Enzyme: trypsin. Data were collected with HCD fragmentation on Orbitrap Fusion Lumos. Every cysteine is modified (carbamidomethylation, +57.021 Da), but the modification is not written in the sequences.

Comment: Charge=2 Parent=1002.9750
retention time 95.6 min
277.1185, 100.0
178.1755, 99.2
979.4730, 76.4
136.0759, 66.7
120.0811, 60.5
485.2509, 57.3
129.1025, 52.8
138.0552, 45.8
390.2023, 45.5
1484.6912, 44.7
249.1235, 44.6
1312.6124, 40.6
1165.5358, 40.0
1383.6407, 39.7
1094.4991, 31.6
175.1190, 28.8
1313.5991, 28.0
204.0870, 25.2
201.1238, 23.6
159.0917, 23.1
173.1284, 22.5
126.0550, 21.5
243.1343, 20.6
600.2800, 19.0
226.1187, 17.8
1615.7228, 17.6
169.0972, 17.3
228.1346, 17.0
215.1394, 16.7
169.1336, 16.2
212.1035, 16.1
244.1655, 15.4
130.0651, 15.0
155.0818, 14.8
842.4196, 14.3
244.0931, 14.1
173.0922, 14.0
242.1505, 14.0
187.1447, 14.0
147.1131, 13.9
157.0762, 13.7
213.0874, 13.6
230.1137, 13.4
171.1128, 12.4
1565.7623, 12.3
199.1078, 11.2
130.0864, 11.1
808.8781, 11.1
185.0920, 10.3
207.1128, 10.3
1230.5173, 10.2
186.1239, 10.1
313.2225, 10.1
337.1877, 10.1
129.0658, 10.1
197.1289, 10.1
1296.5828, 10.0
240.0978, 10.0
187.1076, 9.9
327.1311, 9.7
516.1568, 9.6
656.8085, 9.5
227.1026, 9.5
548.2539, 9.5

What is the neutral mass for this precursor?
Using (m/z − 1.00728) × 2, the mass is 2003.935 Da.

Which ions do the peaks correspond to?
- 175.1190: y1+
- 485.2509: y3+
- 600.2800: y4+
- 842.4196: y6+
- 979.4730: y7+
- 1094.4991: y8+
- 1165.5358: y9+
- 1312.6124: y10+
- 656.8085: y10++
- 1383.6407: y11+
- 1484.6912: y12+
- 1615.7228: y13+
- 277.1185: b2+
- 390.2023: b3+
- 249.1235: a2+
- 155.0818: internal TA-H2O
- 173.0922: internal TA
- 215.1394: internal EL-CO
- 243.1343: internal EL
- 120.0811: imm F
- 136.0759: imm Y

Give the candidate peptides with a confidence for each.
FELMTAFADHNKDYFR [0.99]